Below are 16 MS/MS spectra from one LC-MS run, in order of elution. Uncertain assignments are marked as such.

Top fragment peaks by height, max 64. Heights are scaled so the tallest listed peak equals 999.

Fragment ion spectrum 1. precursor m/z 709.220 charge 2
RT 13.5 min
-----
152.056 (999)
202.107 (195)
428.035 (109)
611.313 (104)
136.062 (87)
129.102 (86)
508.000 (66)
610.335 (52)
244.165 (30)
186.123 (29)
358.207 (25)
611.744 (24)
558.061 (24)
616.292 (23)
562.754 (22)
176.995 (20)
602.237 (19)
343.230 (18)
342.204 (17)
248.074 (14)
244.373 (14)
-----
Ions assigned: {"244.165": "y2", "358.207": "y4", "616.292": "y6", "186.123": "b2", "129.102": "y1-H2O"}
Interpretation: KGS(+79.97)S(+79.97)S(+79.97)DEEGGPK, leaning, 80%

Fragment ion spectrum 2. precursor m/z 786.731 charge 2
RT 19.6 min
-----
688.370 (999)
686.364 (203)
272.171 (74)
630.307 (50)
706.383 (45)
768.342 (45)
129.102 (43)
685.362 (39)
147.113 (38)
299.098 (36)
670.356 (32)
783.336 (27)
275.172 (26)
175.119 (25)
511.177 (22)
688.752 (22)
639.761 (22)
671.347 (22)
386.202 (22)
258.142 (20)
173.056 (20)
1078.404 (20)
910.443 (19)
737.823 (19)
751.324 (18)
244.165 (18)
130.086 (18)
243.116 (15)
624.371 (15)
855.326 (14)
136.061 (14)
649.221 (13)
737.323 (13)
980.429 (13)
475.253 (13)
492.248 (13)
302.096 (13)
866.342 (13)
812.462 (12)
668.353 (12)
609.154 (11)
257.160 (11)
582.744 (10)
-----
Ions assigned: {"147.113": "y1", "275.172": "y2", "630.307": "y5", "609.154": "b6", "129.102": "y1-H2O", "130.086": "y1-NH3", "257.160": "y2-H2O", "258.142": "y2-NH3", "386.202": "y3-H2O", "866.342": "y7-H3PO4", "1078.404": "y9-H3PO4", "299.098": "b4-H3PO4", "511.177": "b6-H3PO4"}
Interpretation: GGDS(+79.97)PDS(+79.97)S(+79.97)PEEQK, fairly confident, 85%
Bonds covered: 4 of 12

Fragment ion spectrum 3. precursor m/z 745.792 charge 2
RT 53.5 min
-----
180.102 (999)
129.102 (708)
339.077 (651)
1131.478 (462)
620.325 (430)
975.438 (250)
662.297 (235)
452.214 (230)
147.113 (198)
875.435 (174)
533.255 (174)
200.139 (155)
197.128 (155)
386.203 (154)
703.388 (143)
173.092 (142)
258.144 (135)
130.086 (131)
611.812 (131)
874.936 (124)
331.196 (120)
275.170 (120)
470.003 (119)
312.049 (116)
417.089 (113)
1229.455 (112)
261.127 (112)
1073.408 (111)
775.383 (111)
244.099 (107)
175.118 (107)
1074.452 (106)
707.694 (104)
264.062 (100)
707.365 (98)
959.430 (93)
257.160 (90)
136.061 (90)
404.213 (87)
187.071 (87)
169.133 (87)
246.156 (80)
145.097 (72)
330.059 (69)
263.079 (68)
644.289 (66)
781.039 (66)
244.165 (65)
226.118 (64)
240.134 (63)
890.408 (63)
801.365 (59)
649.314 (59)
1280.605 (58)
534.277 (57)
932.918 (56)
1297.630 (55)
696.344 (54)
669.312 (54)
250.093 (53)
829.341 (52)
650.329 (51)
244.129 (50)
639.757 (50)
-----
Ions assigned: {"147.113": "y1", "275.170": "y2", "404.213": "y3", "533.255": "y4", "662.297": "y5", "775.383": "y6", "890.408": "y7", "1229.455": "y10", "261.127": "b2", "129.102": "y1-H2O", "130.086": "y1-NH3", "257.160": "y2-H2O", "258.144": "y2-NH3", "386.203": "y3-H2O", "644.289": "y5-H2O", "959.430": "y8-H3PO4", "1074.452": "y9-H3PO4", "1131.478": "y10-H3PO4", "639.757": "y11-H3PO4 2+", "197.128": "b2-CH4SO"}
Interpretation: LM(+15.99)GDS(+79.97)DIEEEQK selected as M+1, confident, 99%
Bonds covered: 8 of 11

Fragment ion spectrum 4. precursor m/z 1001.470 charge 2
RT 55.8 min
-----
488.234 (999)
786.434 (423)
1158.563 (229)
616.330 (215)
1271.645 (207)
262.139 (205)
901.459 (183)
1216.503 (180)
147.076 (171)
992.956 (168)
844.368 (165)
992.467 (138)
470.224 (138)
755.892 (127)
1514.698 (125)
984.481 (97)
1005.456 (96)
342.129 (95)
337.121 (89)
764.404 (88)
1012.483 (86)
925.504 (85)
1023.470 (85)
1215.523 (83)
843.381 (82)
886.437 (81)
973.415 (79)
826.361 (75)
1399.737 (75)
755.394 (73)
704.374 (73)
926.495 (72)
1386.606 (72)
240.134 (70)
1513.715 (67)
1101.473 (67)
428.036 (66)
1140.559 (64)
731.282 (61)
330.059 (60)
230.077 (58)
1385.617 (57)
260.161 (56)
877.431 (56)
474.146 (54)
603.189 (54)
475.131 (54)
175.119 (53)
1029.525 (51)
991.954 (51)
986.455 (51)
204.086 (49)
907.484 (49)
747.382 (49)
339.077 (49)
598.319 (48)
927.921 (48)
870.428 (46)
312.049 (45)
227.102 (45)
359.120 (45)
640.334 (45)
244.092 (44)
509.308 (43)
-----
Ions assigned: {"262.139": "y2", "488.234": "y4", "616.330": "y5", "786.434": "y7", "901.459": "y8", "1029.525": "y9", "1158.563": "y10", "1271.645": "y11", "1399.737": "y12", "764.404": "y13 2+", "886.437": "y15 2+", "475.131": "b4", "603.189": "b5", "731.282": "b6", "844.368": "b7", "973.415": "b8", "1101.473": "b9", "1216.503": "b10", "1386.606": "b12", "1514.698": "b13", "470.224": "y4-H2O", "598.319": "y5-H2O", "1012.483": "y9-NH3", "1140.559": "y10-H2O", "755.394": "y13-H2O 2+", "755.892": "y13-NH3 2+", "877.431": "y15-H2O 2+", "826.361": "b7-H2O", "992.467": "parent-H2O 2+", "992.956": "parent-NH3 2+", "227.102": "int PE", "244.092": "int DQ", "342.129": "int PED"}
Interpretation: N(+0.98)DEDQKIEQDGIKPEDK, leaning, 65%; or NDEDQKIEQDGIKPEDK selected as M+1, doubtful, 20%; or NDEDQ(+0.98)KIEQDGIKPEDK, doubtful, 10%

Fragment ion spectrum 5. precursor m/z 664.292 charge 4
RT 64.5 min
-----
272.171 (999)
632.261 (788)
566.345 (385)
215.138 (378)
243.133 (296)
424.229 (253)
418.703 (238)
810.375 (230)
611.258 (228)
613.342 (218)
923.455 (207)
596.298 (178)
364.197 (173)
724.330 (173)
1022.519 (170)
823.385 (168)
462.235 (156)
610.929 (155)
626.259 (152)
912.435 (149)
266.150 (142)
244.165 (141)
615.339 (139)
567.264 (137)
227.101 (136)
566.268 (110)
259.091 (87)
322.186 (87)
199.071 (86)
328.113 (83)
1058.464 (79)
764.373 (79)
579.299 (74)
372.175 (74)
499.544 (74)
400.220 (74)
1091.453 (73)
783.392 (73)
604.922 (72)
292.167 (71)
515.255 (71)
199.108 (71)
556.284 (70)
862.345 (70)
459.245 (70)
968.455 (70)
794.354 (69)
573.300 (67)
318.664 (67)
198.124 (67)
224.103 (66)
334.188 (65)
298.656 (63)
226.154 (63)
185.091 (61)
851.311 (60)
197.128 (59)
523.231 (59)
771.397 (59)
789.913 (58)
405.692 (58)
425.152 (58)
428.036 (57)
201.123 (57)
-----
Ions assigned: {"272.171": "y2", "810.375": "b8", "405.692": "b8 2+", "923.455": "b9", "462.235": "b9 2+", "1022.519": "b10", "789.913": "b15-H3PO4 2+"}
Interpretation: AKTDHGAEIVYKS(+79.97)PVVS(+79.97)GDTS(+79.97)PR, doubtful, 25%

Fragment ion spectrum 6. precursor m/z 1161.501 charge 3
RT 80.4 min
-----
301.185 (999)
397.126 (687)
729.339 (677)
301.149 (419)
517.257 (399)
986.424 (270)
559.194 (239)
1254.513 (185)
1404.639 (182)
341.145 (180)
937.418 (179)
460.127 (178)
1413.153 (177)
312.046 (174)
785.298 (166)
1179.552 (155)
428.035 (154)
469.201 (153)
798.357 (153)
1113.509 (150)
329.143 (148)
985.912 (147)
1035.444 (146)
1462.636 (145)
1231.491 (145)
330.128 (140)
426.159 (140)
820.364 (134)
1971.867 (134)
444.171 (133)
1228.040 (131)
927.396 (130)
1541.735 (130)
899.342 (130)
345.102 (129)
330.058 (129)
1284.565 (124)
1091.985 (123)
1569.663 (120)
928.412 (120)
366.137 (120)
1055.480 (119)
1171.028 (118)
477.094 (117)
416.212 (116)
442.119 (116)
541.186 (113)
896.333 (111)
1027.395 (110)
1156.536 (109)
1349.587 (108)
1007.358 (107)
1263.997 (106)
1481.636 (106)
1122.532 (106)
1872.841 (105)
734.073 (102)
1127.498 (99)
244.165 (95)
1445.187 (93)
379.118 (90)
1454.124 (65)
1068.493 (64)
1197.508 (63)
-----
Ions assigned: {"244.165": "y2", "301.185": "y3", "416.212": "y4", "517.257": "y5", "729.339": "y7", "928.412": "y18 2+", "985.912": "y19 2+", "1035.444": "y20 2+", "1091.985": "y21 2+", "1127.498": "y22 2+", "1171.028": "y23 2+", "1228.040": "y24 2+", "329.143": "b4", "444.171": "b5", "559.194": "b6", "785.298": "b8", "899.342": "b9", "1027.395": "b10", "798.357": "y8-H2O", "927.396": "y9-H2O", "1055.480": "y10-H2O", "1156.536": "y11-H2O", "1541.735": "y16-H2O", "1872.841": "y19-H3PO4", "1413.153": "y28-H3PO4 2+", "426.159": "b5-H2O", "541.186": "b6-H2O", "1284.565": "b26-H3PO4 2+", "301.149": "a4", "330.128": "int DVD", "341.145": "int PEN", "469.201": "int PENQ"}
Interpretation: GGDVDDPENQNSALVDT(+79.97)DASGGLTKESPDTN(+0.98)GPK selected as M+1, fairly confident, 90%
Bonds covered: 17 of 33

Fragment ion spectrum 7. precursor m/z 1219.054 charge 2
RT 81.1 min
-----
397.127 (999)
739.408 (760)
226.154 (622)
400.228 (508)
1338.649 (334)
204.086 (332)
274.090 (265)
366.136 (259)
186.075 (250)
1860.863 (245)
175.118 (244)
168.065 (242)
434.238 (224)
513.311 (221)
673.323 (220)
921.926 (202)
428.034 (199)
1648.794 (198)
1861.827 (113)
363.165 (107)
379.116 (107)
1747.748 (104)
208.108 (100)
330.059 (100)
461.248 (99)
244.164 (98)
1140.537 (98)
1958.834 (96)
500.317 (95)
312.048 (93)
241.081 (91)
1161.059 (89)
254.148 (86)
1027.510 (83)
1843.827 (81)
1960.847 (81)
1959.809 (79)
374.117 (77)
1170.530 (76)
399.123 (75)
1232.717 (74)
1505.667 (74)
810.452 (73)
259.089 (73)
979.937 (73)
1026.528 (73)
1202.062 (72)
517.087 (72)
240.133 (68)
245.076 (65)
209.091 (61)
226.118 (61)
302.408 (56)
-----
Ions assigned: {"175.118": "y1", "400.228": "y3", "513.311": "y4", "739.408": "y6", "810.452": "y7", "1026.528": "y9", "1338.649": "y12", "1505.667": "y13", "1861.827": "y17", "1958.834": "y18", "979.937": "y18 2+", "226.118": "b2", "1648.794": "y16-H3PO4", "1860.863": "y18-H3PO4", "208.108": "b2-H2O", "209.091": "b2-NH3", "363.165": "b4-NH3", "461.248": "b5-H2O", "673.323": "b7-H2O", "254.148": "int PGV"}
Interpretation: QPPGVPN(+0.98)GPSS(+79.97)PTNESAPELPQR, fairly confident, 90%
Bonds covered: 11 of 22

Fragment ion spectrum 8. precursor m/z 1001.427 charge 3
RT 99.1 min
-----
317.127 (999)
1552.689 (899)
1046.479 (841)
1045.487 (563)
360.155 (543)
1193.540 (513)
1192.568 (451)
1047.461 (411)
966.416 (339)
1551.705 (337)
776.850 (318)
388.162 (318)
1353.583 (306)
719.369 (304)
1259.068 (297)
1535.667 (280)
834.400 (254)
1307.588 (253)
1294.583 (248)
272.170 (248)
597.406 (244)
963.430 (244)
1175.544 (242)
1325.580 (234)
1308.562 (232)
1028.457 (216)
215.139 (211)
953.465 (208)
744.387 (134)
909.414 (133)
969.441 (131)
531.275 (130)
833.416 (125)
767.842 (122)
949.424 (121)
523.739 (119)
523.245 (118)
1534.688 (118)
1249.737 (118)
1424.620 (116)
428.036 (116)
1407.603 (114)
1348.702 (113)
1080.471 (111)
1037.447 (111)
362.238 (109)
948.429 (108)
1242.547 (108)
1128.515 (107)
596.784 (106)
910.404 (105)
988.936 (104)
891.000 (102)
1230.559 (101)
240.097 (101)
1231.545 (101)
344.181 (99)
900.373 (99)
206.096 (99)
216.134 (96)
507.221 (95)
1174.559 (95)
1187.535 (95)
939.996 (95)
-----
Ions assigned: {"362.238": "y3", "719.369": "y6", "834.400": "y7", "949.424": "y8", "1046.479": "y9", "523.739": "y9 2+", "1193.540": "y10", "1308.562": "y11", "1552.689": "y13", "776.850": "y13 2+", "1407.603": "y25 2+", "317.127": "b3", "388.162": "b4", "1028.457": "y9-H2O", "1175.544": "y10-H2O", "1534.688": "y13-H2O", "1535.667": "y13-NH3", "767.842": "y13-H2O 2+", "1080.471": "y19-NH3 2+", "1187.535": "y21-NH3 2+", "1230.559": "y22-H3PO4 2+", "1259.068": "y23-H3PO4 2+", "1294.583": "y24-H3PO4 2+", "215.139": "int TI", "216.134": "int SK", "360.155": "int PFD", "507.221": "int PFDF"}
Interpretation: MGQAGS(+79.97)TISNSHAQPFDFPDDNQN(+0.98)SKK, tentative, 45%; or MGQAGS(+79.97)TISNSHAQPFDFPDDN(+0.98)QNSKK, doubtful, 35%; or MGQAGS(+79.97)TISNSHAQPFDFPDDNQ(+0.98)NSKK, doubtful, 10%
Protein match: Gap junction protein (GJA1, F7C314)
Location: 320-346

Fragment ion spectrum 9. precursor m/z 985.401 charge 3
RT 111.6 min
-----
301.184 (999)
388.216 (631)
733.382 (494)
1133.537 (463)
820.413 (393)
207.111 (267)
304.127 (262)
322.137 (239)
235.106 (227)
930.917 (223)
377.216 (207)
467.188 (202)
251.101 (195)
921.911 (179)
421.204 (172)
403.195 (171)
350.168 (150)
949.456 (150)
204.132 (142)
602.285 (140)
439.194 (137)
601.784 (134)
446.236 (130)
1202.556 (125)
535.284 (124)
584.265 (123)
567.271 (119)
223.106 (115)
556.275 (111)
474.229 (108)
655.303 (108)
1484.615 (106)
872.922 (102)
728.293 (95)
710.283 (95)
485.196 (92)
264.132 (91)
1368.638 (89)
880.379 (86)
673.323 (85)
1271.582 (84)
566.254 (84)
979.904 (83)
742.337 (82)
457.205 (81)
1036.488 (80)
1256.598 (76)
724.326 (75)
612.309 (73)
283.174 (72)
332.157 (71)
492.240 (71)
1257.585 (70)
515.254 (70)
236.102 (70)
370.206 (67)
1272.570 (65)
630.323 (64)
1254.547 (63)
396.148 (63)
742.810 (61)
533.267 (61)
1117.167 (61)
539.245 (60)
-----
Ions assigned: {"204.132": "y2", "301.184": "y3", "388.216": "y4", "535.284": "y5", "733.382": "y7", "820.413": "y8", "949.456": "y9", "1036.488": "y10", "1133.537": "y11", "567.271": "y11 2+", "1484.615": "y14", "742.810": "y14 2+", "979.904": "y18 2+", "235.106": "b2", "322.137": "b3", "485.196": "b4", "584.265": "b5", "655.303": "b6", "742.337": "b7", "283.174": "y3-H2O", "370.206": "y4-H2O", "1202.556": "y12-H3PO4", "601.784": "y12-H3PO4 2+", "930.917": "y18-H3PO4 2+", "304.127": "b3-H2O", "467.188": "b4-H2O", "566.254": "b5-H2O", "724.326": "b7-H2O", "207.111": "a2", "457.205": "a4", "556.275": "a5", "223.106": "int YS-CO", "251.101": "int YS", "332.157": "int FSP", "350.168": "int SYV", "421.204": "int SYVA", "602.285": "y12-H3PO4 2+ iso1"}
Interpretation: AYSYVASSS(+79.97)PPLS(+79.97)PSS(+79.97)PSESPTFSPGK, fairly confident, 85%; or AYSYVASS(+79.97)SPPLS(+79.97)PSS(+79.97)PSESPTFSPGK, doubtful, 10%
The site of the modification is ambiguous.
Bonds covered: 17 of 26

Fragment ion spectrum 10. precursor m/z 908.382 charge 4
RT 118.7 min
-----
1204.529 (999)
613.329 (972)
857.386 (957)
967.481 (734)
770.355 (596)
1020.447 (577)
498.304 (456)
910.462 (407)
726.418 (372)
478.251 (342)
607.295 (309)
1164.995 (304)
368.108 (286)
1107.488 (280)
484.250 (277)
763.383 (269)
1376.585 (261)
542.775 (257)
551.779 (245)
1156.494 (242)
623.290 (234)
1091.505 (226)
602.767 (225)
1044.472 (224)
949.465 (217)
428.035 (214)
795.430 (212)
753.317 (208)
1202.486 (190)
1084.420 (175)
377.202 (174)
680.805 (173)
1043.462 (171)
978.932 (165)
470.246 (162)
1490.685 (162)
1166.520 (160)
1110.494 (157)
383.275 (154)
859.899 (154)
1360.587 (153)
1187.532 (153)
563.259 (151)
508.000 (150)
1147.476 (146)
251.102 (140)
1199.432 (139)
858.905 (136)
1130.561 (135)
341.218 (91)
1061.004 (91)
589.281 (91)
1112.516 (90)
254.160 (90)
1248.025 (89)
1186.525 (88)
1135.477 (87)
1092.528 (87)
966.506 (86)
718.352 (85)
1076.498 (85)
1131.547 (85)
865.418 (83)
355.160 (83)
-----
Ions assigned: {"377.202": "y3", "478.251": "y4", "607.295": "y5", "770.355": "y6", "857.386": "y7", "1020.447": "y8", "1107.488": "y9", "1204.529": "y10", "602.767": "y10 2+", "1376.585": "y12", "978.932": "y18 2+", "1043.462": "y19 2+", "383.275": "b3", "498.304": "b4", "613.329": "b5", "726.418": "b6", "589.281": "y5-H2O", "753.317": "y6-NH3", "1186.525": "y10-H2O", "1135.477": "y21-H3PO4 2+", "795.430": "b7-H2O", "910.462": "b8-NH3", "966.506": "b9-H2O", "967.481": "b9-NH3", "484.250": "b9-NH3 2+", "1130.561": "b10-NH3", "623.290": "b11-NH3 2+", "1360.587": "b12-NH3", "680.805": "b12-NH3 2+", "1147.476": "b21-NH3 2+", "251.102": "int SY", "1187.532": "y10-H2O iso1"}
Interpretation: RLLDDISNGYDDS(+79.97)EDGGHTLGDPSYSYETTEK selected as M+1, leaning, 80%; or RLLDDISNGYDDSEDGGHT(+79.97)LGDPSYSYETTEK selected as M+1, doubtful, 10%; or RLLDDIS(+79.97)NGYDDSEDGGHTLGDPSYSYETTEK selected as M+1, doubtful, 5%
The site of the modification is ambiguous.

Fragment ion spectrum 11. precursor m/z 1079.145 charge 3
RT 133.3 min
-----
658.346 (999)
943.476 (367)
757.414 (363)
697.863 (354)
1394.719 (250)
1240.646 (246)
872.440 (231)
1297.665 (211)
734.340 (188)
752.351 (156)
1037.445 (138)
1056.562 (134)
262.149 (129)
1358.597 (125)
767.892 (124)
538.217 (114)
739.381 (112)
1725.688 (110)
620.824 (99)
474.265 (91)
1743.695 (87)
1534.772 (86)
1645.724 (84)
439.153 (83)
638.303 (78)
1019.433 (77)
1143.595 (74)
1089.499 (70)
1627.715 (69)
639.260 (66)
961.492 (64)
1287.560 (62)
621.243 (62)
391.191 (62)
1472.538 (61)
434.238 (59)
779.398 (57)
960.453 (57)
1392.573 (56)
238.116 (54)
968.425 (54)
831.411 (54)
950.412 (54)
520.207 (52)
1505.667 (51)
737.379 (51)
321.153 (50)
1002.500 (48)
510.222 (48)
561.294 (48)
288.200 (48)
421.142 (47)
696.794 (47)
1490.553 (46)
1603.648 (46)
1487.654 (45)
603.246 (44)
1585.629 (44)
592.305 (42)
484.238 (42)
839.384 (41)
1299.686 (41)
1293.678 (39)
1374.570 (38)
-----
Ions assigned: {"262.149": "y2", "391.191": "y3", "561.294": "y5", "658.346": "y6", "757.414": "y7", "872.440": "y8", "943.476": "y9", "1056.562": "y10", "1143.595": "y11", "1240.646": "y12", "620.824": "y12 2+", "1297.665": "y13", "1394.719": "y14", "697.863": "y14 2+", "439.153": "b4", "538.217": "b5", "1490.553": "b13", "1603.648": "b14", "739.381": "y15-H3PO4 2+", "1534.772": "y16-H3PO4", "767.892": "y16-H3PO4 2+", "421.142": "b4-H2O", "520.207": "b5-H2O", "734.340": "b7-H3PO4", "950.412": "b9-H3PO4", "1037.445": "b10-H3PO4", "1392.573": "b13-H3PO4", "1472.538": "b13-H2O", "696.794": "b13-H3PO4 2+", "1505.667": "b14-H3PO4", "1585.629": "b14-H2O", "1743.695": "b16-H3PO4", "484.238": "int PSLAD"}
Interpretation: EN(+0.98)GHVT(+79.97)ISESPEELGT(+79.97)PGPSLADVPGLESR, fairly confident, 90%
Bonds covered: 16 of 29

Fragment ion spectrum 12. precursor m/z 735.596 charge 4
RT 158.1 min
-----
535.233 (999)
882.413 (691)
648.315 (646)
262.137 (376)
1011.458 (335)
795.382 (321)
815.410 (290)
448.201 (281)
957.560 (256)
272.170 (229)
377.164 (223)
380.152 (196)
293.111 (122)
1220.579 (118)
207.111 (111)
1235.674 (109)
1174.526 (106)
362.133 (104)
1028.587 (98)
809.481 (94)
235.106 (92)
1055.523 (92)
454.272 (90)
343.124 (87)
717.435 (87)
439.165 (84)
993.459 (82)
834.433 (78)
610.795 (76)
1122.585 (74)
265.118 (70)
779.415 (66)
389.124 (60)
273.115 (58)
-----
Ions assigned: {"262.137": "y2", "377.164": "y3", "448.201": "y4", "535.233": "y5", "648.315": "y6", "795.382": "y7", "882.413": "y8", "1011.458": "y9", "1174.526": "y10", "380.152": "b3", "1220.579": "b10", "610.795": "b10 2+", "815.410": "b7-H3PO4", "1235.674": "b11-H3PO4", "207.111": "int AY-CO", "235.106": "int AY", "265.118": "int YE-CO", "293.111": "int YE"}
Interpretation: VLS(+79.97)PLRS(+79.97)PPLIGSESAYESFLSADDK selected as M+1, confident, 98%
Bonds covered: 11 of 25

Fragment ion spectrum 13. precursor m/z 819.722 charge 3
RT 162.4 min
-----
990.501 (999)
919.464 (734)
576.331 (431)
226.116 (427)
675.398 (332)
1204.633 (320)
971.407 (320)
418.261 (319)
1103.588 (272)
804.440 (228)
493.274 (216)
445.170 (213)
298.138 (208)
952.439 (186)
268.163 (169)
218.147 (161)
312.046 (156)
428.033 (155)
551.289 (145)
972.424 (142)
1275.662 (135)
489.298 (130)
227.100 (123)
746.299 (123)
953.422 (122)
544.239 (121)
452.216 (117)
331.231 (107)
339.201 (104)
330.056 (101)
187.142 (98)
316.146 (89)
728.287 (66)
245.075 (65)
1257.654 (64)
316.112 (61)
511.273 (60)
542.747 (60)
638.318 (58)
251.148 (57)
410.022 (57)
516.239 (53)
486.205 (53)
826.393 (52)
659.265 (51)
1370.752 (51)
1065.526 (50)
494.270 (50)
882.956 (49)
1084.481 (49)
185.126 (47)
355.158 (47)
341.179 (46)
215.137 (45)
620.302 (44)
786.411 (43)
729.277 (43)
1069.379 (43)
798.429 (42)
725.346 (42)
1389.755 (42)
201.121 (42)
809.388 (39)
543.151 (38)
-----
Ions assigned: {"218.147": "y2", "331.231": "y3", "418.261": "y4", "489.298": "y5", "576.331": "y6", "675.398": "y7", "804.440": "y8", "919.464": "y9", "990.501": "y10", "1103.588": "y11", "1204.633": "y12", "1275.662": "y13", "201.121": "b2", "316.146": "b3", "1069.379": "b9", "1257.654": "y13-H2O", "1370.752": "y14-H2O", "798.429": "y16-H2O 2+", "298.138": "b3-H2O", "445.170": "b4-H2O", "544.239": "b5-H2O", "659.265": "b6-H2O", "746.299": "b7-H3PO4", "971.407": "b9-H3PO4", "1084.481": "b10-H3PO4", "185.126": "int LA", "187.142": "int TL-CO", "215.137": "int TL", "226.116": "int PQ", "245.075": "int DE", "316.112": "int ADE", "339.201": "int PQL"}
Interpretation: SIDM(+15.99)VDS(+79.97)PQLATLADEVSASLAK, tentative, 60%; or S(+79.97)IDM(+15.99)VDSPQLATLADEVSASLAK, doubtful, 35%
The site of the modification is ambiguous.

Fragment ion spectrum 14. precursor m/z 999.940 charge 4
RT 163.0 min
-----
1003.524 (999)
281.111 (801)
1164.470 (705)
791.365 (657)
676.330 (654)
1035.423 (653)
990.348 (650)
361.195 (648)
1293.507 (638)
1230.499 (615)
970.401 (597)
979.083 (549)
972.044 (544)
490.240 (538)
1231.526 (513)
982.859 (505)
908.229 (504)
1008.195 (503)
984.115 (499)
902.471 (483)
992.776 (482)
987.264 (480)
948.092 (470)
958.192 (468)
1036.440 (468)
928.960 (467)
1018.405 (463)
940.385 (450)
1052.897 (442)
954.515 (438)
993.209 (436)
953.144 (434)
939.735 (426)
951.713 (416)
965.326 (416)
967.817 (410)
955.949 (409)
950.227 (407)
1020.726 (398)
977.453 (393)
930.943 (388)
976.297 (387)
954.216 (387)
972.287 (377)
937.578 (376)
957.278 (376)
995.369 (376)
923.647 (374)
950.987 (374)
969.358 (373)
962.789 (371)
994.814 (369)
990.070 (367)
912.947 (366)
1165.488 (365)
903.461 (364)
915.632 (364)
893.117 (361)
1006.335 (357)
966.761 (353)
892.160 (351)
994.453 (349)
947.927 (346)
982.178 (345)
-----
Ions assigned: {"361.195": "y2", "490.240": "y3", "676.330": "y5", "791.365": "y6", "1035.423": "y8", "1164.470": "y9", "1293.507": "y10", "1018.405": "y8-NH3", "994.453": "y16-H2O 2+", "902.471": "b8-NH3", "1230.499": "b21-NH3 2+"}
Interpretation: QRPHSLSIT(+79.97)PEAFDSDEELEDILEEDEDSVEWR selected as M+1, doubtful, 20%; or QRPHSLSITPEAFDS(+79.97)DEELEDILEEDEDSVEWR selected as M+1, doubtful, 20%; or Q(+0.98)RPHS(+79.97)LSITPEAFDSDEELEDILEEDEDSVEWR, doubtful, 5%

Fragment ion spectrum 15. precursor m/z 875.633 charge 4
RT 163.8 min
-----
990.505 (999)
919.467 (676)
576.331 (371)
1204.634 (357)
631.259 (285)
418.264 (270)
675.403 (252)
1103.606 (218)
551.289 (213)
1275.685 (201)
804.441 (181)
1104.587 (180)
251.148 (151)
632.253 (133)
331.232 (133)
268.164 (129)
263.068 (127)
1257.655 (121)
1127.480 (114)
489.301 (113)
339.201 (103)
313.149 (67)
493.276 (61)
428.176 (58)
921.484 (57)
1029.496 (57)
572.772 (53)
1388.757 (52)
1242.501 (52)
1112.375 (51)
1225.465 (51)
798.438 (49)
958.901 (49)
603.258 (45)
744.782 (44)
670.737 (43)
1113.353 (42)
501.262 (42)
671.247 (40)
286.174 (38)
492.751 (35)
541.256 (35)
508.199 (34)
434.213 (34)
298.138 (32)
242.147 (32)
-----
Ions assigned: {"331.232": "y3", "418.264": "y4", "489.301": "y5", "576.331": "y6", "675.403": "y7", "804.441": "y8", "919.467": "y9", "990.505": "y10", "1204.634": "y12", "1388.757": "y14", "251.148": "b2", "551.289": "b5", "1257.655": "y13-H2O", "798.438": "y16-H2O 2+", "434.213": "b4-H2O", "1112.375": "b10-H3PO4", "1225.465": "b11-H3PO4", "242.147": "int QL", "263.068": "int DM(+15.99)", "268.164": "int LAT-H2O", "286.174": "int LAT", "313.149": "int SPQ", "339.201": "int PQL", "428.176": "int DSPQ"}
Interpretation: HLSNVS(+79.97)S(+79.97)TGS(+79.97)IDM(+15.99)VDSPQLATLADEVSASLAK, doubtful, 10%; or HLSNVS(+79.97)S(+79.97)TGSIDM(+15.99)VDS(+79.97)PQLATLADEVSASLAK, doubtful, 10%; or HLS(+79.97)NVSS(+79.97)TGS(+79.97)IDM(+15.99)VDSPQLATLADEVSASLAK, doubtful, 5%; or HLS(+79.97)NVS(+79.97)S(+79.97)TGSIDM(+15.99)VDSPQLATLADEVSASLAK, doubtful, 5%
The site of the modification is ambiguous.

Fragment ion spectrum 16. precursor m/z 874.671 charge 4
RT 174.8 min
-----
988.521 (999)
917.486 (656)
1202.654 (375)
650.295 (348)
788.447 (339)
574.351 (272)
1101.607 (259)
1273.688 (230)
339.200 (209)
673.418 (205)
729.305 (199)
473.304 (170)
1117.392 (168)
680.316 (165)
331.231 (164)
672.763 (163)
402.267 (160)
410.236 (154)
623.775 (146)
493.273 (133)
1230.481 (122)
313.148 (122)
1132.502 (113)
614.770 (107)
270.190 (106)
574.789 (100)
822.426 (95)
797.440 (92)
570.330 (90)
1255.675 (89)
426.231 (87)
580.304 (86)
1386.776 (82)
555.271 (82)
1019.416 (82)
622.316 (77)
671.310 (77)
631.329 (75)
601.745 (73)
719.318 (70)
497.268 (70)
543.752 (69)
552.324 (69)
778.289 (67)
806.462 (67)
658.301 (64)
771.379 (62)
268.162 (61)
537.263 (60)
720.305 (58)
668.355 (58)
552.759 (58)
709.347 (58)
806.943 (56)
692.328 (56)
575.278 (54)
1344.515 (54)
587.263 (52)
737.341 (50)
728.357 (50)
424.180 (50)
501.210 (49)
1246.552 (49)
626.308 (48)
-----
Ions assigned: {"331.231": "y3", "402.267": "y4", "473.304": "y5", "574.351": "y6", "673.418": "y7", "788.447": "y8", "917.486": "y9", "988.521": "y10", "1101.607": "y11", "1202.654": "y12", "1273.688": "y13", "1386.776": "y14", "270.190": "b2", "650.295": "b5", "778.289": "b13 2+", "1255.675": "y13-H2O", "797.440": "y16-H2O 2+", "552.324": "b5-H3PO4", "719.318": "b6-H3PO4", "1117.392": "b10-H3PO4", "1230.481": "b11-H3PO4", "1344.515": "b12-H3PO4", "672.763": "b12-H3PO4 2+", "729.305": "b13-H3PO4 2+", "313.148": "int SPQ", "339.200": "int PQL", "410.236": "int PQLA", "426.231": "int SPQL"}
Interpretation: RLS(+79.97)NVS(+79.97)S(+79.97)SGSINLLESPQLATLAEDVTAALAK, doubtful, 30%; or RLS(+79.97)NVS(+79.97)SS(+79.97)GSINLLESPQLATLAEDVTAALAK, doubtful, 25%; or RLS(+79.97)NVS(+79.97)SSGS(+79.97)INLLESPQLATLAEDVTAALAK, doubtful, 20%; or RLS(+79.97)NVSS(+79.97)S(+79.97)GSINLLESPQLATLAEDVTAALAK, doubtful, 5%
The site of the modification is ambiguous.

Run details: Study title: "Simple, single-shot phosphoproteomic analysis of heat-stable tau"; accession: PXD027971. The study's record names Macaca mulatta and Rattus norvegicus. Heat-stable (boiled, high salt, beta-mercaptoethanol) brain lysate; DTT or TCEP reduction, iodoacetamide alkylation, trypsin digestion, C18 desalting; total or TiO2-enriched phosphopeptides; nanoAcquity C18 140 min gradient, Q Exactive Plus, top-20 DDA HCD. The sample: material: dorsolateral prefrontal cortex; time: 25.3 years of age; age group: aged; extract: heat-stable fraction, TiO2 phosphopeptide enrichment. Protein cleavage by trypsin.